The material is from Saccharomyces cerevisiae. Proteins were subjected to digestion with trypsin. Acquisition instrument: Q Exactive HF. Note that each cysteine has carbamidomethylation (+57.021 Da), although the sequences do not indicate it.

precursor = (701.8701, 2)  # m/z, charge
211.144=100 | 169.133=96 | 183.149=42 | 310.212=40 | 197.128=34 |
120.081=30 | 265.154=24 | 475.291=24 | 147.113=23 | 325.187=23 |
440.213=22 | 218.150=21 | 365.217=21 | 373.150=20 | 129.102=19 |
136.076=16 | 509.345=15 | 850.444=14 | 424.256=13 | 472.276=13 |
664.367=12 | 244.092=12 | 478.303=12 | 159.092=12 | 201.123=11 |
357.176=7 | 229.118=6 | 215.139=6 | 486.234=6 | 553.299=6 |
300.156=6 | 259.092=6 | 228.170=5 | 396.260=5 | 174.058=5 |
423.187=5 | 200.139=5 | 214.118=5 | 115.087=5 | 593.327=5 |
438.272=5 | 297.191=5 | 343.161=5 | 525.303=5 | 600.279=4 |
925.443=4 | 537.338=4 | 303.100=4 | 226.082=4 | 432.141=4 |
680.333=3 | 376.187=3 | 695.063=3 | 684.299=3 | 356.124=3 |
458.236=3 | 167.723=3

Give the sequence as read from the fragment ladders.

The precursor appears at m/z 701.8701 with charge 2+; its neutral mass is 1401.726 Da.

y series (read from the C-terminus; start 19.018, water plus a proton):
y1 147.113: +128.095 = K
y2 218.150: +71.037 = A
y3 365.217: +147.067 = F
y4 478.303: +113.086 = L/I
y5 593.327: +115.024 = D
y6 664.367: +71.040 = A
y7 850.444: +186.077 = W
The gap from the last y ion to the whole peptide (MH+) is 552.29, which corresponds to an unassigned stretch

Reading the b ions from the N-terminus, with a proton (1.007) as the start:
b2 197.128: +196.121 = a gap that may be P + V (this step gives no order)
b4 440.213: +243.085 = a gap that may be D + Q, or E + N, or G + W (this step gives no order)
b5 553.299: +113.086 = L/I
b? 925.443: +372.144 = tentatively W + W

Combined: [gap 196.121][gap 243.085]LWADLFAK. These steps give only the mass of each gap. Leu and Ile weigh the same, so both are written L.

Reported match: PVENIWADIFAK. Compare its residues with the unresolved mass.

The gap of 196.121 is PV, calculated 196.121.
The gap of 243.085 is EN, calculated 243.086.
Whole peptide: calculated 1401.729 Da, measured 1401.726.

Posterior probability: 0.99
Annotation: 120.08 [immonium F], 129.10 [y1-H2O+], 147.11 [y1+], 159.09 [immonium W], 169.13 [a2+], 197.13 [b2+], 200.14 [y2-H2O+], 201.12 [y2-NH3+], 218.15 [y2+], 226.08 [internal-EN-H2O], 229.12 [internal-VE], 244.09 [internal-EN], 300.16 [internal-ADI], 343.16 [internal-VEN], 357.18 [internal-ENI], 365.22 [y3+], 373.15 [internal-WAD], 376.19 [internal-DIF], 423.19 [b4-NH3+], 440.21 [b4+], 478.30 [y4+], 486.23 [internal-IWAD], 525.30 [a5+], 553.30 [b5+], 593.33 [y5+], 664.37 [y6+], 850.44 [y7+], 925.44 [b8+]